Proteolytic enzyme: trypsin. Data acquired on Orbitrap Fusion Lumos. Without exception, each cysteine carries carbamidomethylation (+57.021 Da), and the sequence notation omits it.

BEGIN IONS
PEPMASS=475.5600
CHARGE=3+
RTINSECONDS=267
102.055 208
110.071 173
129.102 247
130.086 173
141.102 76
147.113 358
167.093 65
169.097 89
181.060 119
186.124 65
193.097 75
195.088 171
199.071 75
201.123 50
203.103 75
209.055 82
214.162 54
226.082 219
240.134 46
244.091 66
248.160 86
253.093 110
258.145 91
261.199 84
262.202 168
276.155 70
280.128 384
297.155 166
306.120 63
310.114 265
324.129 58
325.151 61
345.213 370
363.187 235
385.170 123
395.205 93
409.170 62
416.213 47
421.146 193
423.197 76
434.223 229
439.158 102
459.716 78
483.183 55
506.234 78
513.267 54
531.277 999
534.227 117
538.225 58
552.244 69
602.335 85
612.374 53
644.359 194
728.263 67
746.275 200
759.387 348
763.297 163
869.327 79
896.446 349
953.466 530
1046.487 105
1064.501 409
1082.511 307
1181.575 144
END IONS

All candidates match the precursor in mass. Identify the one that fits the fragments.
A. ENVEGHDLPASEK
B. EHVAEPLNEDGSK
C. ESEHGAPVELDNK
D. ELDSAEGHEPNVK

Candidate A: ENVEGHDLPASEK.

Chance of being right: 0.99
Peak labels: y5 531.277; y9 953.466; y10-H2O 1064.501; y1 147.113; y8 896.446; y7 759.387; y10 1082.511; int GHD 310.114; y1-H2O 129.102; y3 363.187; y4 434.223; b2-H2O 226.082; a1 102.055; y6 644.359; y1-NH3 130.086; Imm-H 110.071; int GH 195.088; b7-H2O 763.297; y11 1181.575; int PASE 385.170; int HD 253.093; int EGHD 439.158; y2-H2O 258.145; int PA 169.097; int VEGH 423.197; int PA-CO 141.102; y2 276.155; b2 244.091; int GH-CO 167.093; int EGH-H2O 306.120; b3-H2O 325.151; int EGH 324.129; y5-H2O 513.267; y4-H2O 416.213